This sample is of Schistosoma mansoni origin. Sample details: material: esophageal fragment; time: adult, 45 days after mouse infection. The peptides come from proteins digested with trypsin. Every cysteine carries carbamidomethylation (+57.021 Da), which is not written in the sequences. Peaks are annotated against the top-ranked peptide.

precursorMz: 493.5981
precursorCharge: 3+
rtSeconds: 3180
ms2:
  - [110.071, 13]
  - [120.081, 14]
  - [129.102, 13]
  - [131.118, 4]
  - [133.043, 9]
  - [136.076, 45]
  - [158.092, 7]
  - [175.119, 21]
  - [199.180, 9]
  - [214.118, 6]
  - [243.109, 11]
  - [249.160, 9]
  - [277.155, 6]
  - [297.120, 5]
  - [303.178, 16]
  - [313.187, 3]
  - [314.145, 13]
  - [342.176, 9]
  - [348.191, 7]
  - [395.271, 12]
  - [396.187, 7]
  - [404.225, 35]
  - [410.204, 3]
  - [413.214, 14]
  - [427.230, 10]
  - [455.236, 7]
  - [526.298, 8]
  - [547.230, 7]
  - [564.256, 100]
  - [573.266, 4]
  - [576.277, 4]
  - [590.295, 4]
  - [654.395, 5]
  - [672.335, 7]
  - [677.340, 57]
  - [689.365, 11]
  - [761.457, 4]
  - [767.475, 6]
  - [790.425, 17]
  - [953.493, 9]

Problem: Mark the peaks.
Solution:
ion	m/z
y(1)	175.119
y(3)	303.178
y(4)	404.225
y(5)	564.256
y(6)	677.340
y(7)	790.425
y(8)	953.493
b(2)	214.118
b(3)	342.176
b(4)	413.214
b(5)	526.298
b(6)	689.365
y(1)-NH3	158.092
y(5)-NH3	547.230
b(4)-NH3	396.187
b(6)-NH3	672.335
internal NQ	243.109
internal IY-CO	249.160
internal IY	277.155
internal QAI	313.187
internal NQA	314.145
internal AIY	348.191
internal NQAI	427.230
immonium C(cam)	133.043
immonium Y	136.076

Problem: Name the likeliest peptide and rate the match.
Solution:
1. VNQAIYLLCTGAR (secure)